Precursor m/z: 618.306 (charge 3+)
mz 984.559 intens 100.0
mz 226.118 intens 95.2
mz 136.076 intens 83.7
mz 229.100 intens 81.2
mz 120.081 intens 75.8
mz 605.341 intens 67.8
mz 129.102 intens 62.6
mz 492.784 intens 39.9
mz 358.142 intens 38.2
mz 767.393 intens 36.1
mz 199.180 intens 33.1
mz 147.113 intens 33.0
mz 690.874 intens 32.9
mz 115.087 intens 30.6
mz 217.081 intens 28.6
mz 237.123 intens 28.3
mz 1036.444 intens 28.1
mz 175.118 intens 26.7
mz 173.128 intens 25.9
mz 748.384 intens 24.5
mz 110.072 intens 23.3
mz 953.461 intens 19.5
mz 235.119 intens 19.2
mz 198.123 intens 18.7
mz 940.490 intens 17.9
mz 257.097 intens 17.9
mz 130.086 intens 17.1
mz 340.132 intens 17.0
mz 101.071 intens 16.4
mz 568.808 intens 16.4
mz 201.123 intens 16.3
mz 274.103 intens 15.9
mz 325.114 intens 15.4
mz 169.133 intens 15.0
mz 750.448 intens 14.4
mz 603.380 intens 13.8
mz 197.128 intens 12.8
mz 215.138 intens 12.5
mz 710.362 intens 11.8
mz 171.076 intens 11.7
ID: C[Pyro-carbamidomethyl]LTDGNPQPHFTINKK (prob. 75%)
Precursor neutral mass: 1851.896 Da
Peak assignments:
101.07: imm. Q
110.07: imm. H
120.08: imm. F
129.10: y1-H2O
130.09: y1-NH3
147.11: y1
197.13: int(LT-H2O)
198.12: int(PQ-CO)
215.14: int(LT)
217.08: int(TD)
226.12: int(PQ)
229.10: a2
235.12: int(PH)
257.10: b2
274.10: int(TDG)
340.13: b3-H2O
358.14: b3
492.78: y8++
603.38: y5
605.34: y10++
690.87: y12++
710.36: int(PHFTIN)
748.38: y13++
750.45: y6
984.56: y8

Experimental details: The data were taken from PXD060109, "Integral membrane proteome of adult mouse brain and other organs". The biological source of the sample is Mus musculus. Conditions of this sample: genotype: wild type; material: lung; extract: integral membrane fraction (carbonate-extracted); time: adult. Digestion: trypsin.